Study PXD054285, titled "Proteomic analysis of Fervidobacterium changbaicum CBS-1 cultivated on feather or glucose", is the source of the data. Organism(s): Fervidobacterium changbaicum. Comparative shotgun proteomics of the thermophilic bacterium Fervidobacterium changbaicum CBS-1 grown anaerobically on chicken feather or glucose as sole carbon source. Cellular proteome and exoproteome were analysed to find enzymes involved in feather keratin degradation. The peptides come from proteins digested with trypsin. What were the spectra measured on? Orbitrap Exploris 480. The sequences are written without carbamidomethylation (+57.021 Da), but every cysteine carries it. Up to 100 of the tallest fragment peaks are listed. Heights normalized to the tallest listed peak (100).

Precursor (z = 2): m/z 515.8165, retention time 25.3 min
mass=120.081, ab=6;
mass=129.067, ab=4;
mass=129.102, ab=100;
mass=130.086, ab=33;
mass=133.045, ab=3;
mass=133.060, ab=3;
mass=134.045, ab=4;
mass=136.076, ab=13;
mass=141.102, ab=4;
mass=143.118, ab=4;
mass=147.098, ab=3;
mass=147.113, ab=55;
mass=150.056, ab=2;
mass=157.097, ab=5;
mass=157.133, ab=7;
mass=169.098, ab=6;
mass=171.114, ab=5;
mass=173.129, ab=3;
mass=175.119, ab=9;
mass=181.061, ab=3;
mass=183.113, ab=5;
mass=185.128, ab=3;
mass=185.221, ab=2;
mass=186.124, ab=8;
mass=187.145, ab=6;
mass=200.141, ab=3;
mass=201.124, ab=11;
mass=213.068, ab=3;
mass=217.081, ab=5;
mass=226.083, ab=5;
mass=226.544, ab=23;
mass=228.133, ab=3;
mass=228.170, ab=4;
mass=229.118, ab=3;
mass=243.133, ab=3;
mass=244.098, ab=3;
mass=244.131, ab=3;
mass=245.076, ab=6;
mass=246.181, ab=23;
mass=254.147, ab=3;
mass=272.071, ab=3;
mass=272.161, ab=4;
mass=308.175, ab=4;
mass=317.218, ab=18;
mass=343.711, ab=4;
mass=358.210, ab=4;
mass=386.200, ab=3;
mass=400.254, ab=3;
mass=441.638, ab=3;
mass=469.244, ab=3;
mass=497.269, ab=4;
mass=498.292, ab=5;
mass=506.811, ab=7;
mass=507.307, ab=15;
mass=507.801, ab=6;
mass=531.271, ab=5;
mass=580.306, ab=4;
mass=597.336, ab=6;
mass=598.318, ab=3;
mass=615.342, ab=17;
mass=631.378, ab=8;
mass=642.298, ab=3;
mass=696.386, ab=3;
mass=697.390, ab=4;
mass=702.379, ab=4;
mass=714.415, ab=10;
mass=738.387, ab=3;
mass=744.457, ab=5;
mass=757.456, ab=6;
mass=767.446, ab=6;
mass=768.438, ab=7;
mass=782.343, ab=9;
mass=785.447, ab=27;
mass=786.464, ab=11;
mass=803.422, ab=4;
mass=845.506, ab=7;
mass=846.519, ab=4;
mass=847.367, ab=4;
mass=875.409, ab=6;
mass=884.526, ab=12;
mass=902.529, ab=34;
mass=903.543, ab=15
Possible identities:
1. KGTLNTVAVK (99%)
Precursor mass error: +0.2 ppm; Matched intensity: 65%; Backbone bonds with an ion: 8 of 9; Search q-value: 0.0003; Source protein: Chaperonin GroEL (groL, A0ABX5QTC8); Neutral mass: 1029.618 Da; Residues whose order the peaks leave open: N5-T6
Assigned peaks:
129.102,y1-H2O
130.086,y1-NH3
143.118,int VA-CO
147.113,y1
169.098,b2-NH3
171.114,int VA
173.129,int TV-CO
183.113,int TV-H2O
186.124,b2
201.124,int TV
228.133,int LN
228.170,y2-H2O
246.181,y2
272.161,int GTL
308.175,b6^2
317.218,y3
386.200,int GTLN
400.254,b4
497.269,b5-NH3
506.811,parent-H2O^2
507.307,parent-NH3^2
597.336,b6-H2O
598.318,b6-NH3
615.342,b6
631.378,y6
697.390,b7-NH3
714.415,b7
744.457,y7
757.456,a8
767.446,b8-H2O
785.447,b8
845.506,y8
884.526,b9
902.529,y9